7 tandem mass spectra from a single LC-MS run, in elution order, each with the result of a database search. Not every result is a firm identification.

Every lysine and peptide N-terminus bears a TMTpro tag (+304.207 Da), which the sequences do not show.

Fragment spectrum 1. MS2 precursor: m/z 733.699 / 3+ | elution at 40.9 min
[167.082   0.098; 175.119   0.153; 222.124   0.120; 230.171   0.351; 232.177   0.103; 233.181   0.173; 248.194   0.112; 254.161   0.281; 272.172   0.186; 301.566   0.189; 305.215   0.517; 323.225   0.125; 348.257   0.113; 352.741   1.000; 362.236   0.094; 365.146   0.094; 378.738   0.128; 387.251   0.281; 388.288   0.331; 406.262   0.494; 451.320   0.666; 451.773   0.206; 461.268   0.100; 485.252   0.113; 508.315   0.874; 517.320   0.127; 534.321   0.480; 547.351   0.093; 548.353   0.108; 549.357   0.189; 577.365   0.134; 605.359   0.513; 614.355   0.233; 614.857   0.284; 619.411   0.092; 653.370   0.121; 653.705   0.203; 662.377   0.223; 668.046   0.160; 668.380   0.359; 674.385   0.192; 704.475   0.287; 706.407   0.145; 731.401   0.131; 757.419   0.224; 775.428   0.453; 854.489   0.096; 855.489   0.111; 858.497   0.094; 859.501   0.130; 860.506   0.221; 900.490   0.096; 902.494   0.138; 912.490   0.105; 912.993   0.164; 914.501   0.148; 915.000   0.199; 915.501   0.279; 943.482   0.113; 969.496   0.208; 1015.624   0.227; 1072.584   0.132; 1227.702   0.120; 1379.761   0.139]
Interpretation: TQATS[+79.9663]PDLES[+79.9663]PRK picked at isotope +1
Confidence: less likely, 35%
Next best: something else - more likely than not, 65%
Annotated peaks: {"int. PR": 254.161, "whole tag": 305.215, "y3^2": 352.741, "y4-98^2": 387.251, "b1": 406.262, "y1": 451.320, "y5-98^2": 451.773, "y6-98^2": 508.315, "b2": 534.321, "a3": 577.365, "b3": 605.359, "y8-98^2": 614.355, "y8-98^2+i": 614.857, "y3": 704.475, "b4": 706.407, "b5-98": 775.428, "y6-98": 1015.624, "y8-98": 1227.702}

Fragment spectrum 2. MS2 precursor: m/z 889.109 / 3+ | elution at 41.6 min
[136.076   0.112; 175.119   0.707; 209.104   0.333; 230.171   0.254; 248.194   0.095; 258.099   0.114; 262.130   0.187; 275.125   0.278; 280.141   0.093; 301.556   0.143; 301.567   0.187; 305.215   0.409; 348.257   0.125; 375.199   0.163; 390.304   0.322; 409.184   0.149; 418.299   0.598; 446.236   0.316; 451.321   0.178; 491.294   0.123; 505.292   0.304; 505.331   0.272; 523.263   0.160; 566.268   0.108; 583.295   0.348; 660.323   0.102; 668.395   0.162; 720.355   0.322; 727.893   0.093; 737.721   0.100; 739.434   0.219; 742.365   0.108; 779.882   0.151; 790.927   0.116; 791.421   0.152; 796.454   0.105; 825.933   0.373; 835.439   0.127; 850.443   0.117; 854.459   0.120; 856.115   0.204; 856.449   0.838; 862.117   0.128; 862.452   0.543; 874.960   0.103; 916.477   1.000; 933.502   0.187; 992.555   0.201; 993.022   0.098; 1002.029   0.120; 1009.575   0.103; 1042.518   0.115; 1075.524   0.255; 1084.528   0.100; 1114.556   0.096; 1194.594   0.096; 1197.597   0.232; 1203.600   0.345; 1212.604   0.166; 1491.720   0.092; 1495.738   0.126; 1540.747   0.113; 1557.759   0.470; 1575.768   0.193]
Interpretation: LSYAGGRPPSYAGS[+79.9663]PVHHAAER picked at isotope +1
Confidence: almost certain, 99%
Theoretical neutral mass: 2663.2930 Da | Intensity explained: 61% | Bond coverage: 13 of 21 | Organism: Mus musculus | Order not fixed by the main ion series: G6-R7, P8-G13, P15-V16, A20-E21
Annotated peaks: {"imm(Y)": 136.076, "y1": 175.119, "int. HA": 209.104, "int. HH": 275.125, "int. HAA": 280.141, "whole tag": 305.215, "y3": 375.199, "a1": 390.304, "int. HAAE": 409.184, "b1": 418.299, "y4": 446.236, "b7^2": 505.292, "b2": 505.331, "y5-17": 566.268, "y5": 583.295, "b3": 668.395, "y6": 720.355, "b4": 739.434, "b13^2": 791.421, "b5": 796.454, "b14-98^2": 825.933, "p-98^3": 856.115, "p-98^3+i": 856.449, "y8": 916.477, "b7-17": 992.555, "b7": 1009.575, "y10-98": 1042.518, "y15-98": 1557.759}

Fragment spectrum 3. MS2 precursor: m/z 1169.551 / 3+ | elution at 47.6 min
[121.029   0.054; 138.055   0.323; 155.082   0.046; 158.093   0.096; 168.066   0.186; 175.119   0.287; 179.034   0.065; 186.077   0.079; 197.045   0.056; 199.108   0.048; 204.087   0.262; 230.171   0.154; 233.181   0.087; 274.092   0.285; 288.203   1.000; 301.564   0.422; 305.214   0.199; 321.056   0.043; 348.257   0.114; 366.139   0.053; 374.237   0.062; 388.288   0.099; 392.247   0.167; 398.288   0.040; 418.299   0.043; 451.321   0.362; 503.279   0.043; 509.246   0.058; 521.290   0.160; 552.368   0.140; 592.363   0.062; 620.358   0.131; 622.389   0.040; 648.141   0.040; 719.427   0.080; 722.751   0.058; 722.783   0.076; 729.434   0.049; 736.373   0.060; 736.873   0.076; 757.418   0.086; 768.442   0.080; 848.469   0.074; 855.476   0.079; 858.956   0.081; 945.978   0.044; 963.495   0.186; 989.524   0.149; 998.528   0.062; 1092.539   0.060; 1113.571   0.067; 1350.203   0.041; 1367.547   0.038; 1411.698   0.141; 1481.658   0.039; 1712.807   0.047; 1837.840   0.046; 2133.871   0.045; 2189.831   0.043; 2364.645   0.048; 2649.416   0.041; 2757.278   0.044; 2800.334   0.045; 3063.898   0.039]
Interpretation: SEVVEDEGPRS[+79.9663]PVAEEPGGSGSNSSETK picked at isotope +1
Confidence: almost certain, 98%
Theoretical neutral mass: 3504.6390 Da | Intensity explained: 30% | Bond coverage: 13 of 27 | Order not fixed by the main ion series: G8-E16, P17-S20, G21-N23, S25-E26
Annotated peaks: {"whole tag": 305.214, "b1": 392.247, "y1": 451.321, "b2-18": 503.279, "b2": 521.290, "y2": 552.368, "a3": 592.363, "b3": 620.358, "b4": 719.427, "b11-98^2": 736.373, "b11-98^2+i": 736.873, "y4": 768.442, "b5": 848.469, "y5": 855.476, "b6": 963.495, "b7": 1092.539, "y8": 1113.571, "y12": 1411.698}

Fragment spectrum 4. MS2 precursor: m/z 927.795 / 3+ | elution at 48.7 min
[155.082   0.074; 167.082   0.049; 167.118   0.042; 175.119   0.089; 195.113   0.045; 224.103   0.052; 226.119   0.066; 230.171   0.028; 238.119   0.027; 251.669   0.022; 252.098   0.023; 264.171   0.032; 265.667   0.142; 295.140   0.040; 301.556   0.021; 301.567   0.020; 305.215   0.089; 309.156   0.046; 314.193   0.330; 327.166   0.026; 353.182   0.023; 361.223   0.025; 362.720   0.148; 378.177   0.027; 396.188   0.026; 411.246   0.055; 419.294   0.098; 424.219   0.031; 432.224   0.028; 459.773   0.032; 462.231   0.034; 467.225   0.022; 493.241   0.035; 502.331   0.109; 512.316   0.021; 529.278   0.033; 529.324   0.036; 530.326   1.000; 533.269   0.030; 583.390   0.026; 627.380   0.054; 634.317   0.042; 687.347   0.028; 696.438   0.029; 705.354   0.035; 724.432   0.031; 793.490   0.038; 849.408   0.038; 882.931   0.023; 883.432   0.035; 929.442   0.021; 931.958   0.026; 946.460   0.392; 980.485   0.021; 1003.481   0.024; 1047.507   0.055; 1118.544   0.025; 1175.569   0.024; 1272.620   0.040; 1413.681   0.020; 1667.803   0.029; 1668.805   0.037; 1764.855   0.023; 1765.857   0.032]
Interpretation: PQPPPPPPS[+79.9663]AASPGATPGSATASAER picked at isotope +1
Confidence: highly likely, 90%
Theoretical neutral mass: 2779.3503 Da | Intensity explained: 63% | Bond coverage: 14 of 25 | Order not fixed by the main ion series: P1-Q2, P5-S12, G18-S19, S23-E25
Annotated peaks: {"int. PG": 155.082, "int. PP-28": 167.118, "y1": 175.119, "int. PP": 195.113, "int. QP": 226.119, "whole tag": 305.215, "int. AASP": 327.166, "y7^2": 353.182, "int. PGATP": 424.219, "y4": 462.231, "a2": 502.331, "b2-18": 512.316, "b2": 530.326, "y5": 533.269, "b3": 627.380, "y6": 634.317, "y7-18": 687.347, "a4": 696.438, "y7": 705.354, "b4": 724.432, "y9": 849.408, "y20-98^2": 882.931, "y20-98^2+i": 883.432, "y10-17": 929.442, "y10": 946.460, "y11": 1047.507, "y12": 1118.544, "y13": 1175.569, "y14": 1272.620, "y19-98": 1667.803, "y19-98+i": 1668.805, "y20-98": 1764.855, "y20-98+i": 1765.857}

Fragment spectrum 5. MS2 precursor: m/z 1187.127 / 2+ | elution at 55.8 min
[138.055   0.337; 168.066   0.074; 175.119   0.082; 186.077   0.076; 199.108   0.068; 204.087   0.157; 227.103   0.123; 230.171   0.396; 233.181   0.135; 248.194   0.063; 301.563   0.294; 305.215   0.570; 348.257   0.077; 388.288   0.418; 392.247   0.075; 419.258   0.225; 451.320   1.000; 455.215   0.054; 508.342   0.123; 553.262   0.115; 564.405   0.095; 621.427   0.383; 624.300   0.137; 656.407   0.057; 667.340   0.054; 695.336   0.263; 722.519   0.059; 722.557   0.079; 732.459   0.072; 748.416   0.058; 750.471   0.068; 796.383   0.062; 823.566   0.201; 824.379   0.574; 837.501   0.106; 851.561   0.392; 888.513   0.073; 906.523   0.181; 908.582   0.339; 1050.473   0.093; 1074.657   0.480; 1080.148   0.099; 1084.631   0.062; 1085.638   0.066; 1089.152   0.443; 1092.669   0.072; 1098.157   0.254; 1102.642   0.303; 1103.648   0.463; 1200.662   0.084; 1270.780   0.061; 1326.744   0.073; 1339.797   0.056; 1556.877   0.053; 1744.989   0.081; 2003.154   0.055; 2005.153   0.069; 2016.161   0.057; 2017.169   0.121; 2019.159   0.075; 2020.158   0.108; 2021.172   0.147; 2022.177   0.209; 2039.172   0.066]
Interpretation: NKGPS[+79.9663]PVS[+79.9663]SEGIK picked at isotope +1
Confidence: highly likely, 95%
Next best: NKGPS[+79.9663]PVSS[+79.9663]EGIK picked at isotope +1 - less likely, 5%
The site of the modification is ambiguous.
Theoretical neutral mass: 2371.2371 Da | Intensity explained: 43% | Bond coverage: 8 of 12 | Organism: Mus musculus | Order not fixed by the main ion series: P4-S8
Annotated peaks for the leading candidate: {"whole tag": 305.215, "b1": 419.258, "y1": 451.320, "y2": 564.405, "y3": 621.427, "y4-18": 732.459, "y4": 750.471, "a2": 823.566, "y5": 837.501, "b2": 851.561, "y6-98": 906.523, "b3": 908.582, "b5-98": 1074.657, "y8-98": 1102.642, "y8-98+i": 1103.648, "b7-98": 1270.780}

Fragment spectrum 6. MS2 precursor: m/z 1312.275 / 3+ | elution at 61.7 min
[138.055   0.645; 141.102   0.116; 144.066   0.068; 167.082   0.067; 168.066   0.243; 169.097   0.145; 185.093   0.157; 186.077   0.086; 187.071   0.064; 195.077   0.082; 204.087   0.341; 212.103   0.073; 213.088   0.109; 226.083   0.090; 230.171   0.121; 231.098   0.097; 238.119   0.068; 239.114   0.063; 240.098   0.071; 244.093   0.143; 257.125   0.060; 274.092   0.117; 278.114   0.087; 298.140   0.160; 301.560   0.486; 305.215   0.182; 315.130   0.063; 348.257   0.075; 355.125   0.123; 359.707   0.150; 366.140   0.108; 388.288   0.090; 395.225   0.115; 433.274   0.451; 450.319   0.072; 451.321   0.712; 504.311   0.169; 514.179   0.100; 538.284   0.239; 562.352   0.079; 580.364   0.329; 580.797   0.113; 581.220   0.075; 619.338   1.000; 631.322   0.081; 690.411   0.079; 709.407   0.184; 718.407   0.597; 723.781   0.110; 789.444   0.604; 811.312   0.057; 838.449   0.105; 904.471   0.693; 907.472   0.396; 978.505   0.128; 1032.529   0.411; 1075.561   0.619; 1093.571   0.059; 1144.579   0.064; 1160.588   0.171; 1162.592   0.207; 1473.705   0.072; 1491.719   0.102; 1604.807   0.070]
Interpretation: QADVADQQTTELPAENGETENQSPAS[+79.9663]EEEK picked at isotope +1
Confidence: almost certain, 99%
Theoretical neutral mass: 3932.7934 Da | Intensity explained: 69% | Bond coverage: 14 of 29 | Organism: Mus musculus | Order not fixed by the main ion series: T9-E11, P13-S26
Annotated peaks: {"int. PA-28": 141.102, "int. SP-18": 167.082, "int. PA": 169.097, "int. SP": 185.093, "int. AD": 187.071, "int. TE-18": 213.088, "int. TE": 231.098, "int. DQ": 244.093, "int. QQ": 257.125, "int. PAE": 298.140, "whole tag": 305.215, "int. ADQ": 315.130, "b1": 433.274, "y1": 451.321, "b2": 504.311, "y7-98^2": 538.284, "y2-18": 562.352, "y2": 580.364, "b3": 619.338, "a4": 690.411, "y3": 709.407, "b4": 718.407, "b5": 789.444, "y4": 838.449, "b6": 904.471, "y5-98": 907.472, "y6-98": 978.505, "b7": 1032.529, "y7-98": 1075.561, "b8": 1160.588, "y8-98": 1162.592, "b11-18": 1473.705, "b11": 1491.719, "b12": 1604.807}

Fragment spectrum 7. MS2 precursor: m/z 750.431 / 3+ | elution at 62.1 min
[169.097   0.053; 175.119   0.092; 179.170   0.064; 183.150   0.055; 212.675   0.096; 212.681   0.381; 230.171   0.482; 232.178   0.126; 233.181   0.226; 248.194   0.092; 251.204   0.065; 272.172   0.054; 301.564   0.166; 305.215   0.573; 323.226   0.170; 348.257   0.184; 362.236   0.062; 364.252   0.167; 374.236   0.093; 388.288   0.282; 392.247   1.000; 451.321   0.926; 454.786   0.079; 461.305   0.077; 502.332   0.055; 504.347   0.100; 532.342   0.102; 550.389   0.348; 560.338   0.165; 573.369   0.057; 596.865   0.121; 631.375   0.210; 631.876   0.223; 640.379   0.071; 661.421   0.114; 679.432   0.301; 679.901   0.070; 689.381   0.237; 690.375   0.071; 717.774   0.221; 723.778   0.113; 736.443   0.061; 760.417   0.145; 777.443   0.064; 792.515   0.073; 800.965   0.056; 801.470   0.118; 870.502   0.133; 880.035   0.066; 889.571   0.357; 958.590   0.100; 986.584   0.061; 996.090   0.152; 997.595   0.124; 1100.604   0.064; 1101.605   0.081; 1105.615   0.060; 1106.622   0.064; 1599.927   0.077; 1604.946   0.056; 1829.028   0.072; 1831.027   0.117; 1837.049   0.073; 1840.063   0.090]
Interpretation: SPAEAKS[+79.9663]PIEVK picked at isotope +1
Confidence: almost certain, 99%
Theoretical neutral mass: 2247.2697 Da | Intensity explained: 55% | Bond coverage: 10 of 11 | Organism: Mus musculus | Order not fixed by the main ion series: P2-A3
Annotated peaks: {"int. PA": 169.097, "whole tag": 305.215, "a1": 364.252, "b1": 392.247, "y1": 451.321, "a2": 461.305, "int. AK": 504.347, "a3": 532.342, "y2": 550.389, "b3": 560.338, "b6^2": 596.865, "b7-98^2": 631.375, "b7-98^2+i": 631.876, "y3-18": 661.421, "y3": 679.432, "b8-98^2": 679.901, "b4": 689.381, "b9-98^2": 736.443, "b5": 760.417, "y4": 792.515, "b10-98^2": 800.965, "b10-98^2+i": 801.470, "y11-98^2": 880.035, "y5": 889.571, "y6-98": 958.590}

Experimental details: Organism(s): Mus musculus. Recorded for this sample: material: brain. The protein sample was treated with trypsin for digestion. The mass spectrometer used was Q Exactive HF, with HCD as the fragmentation method.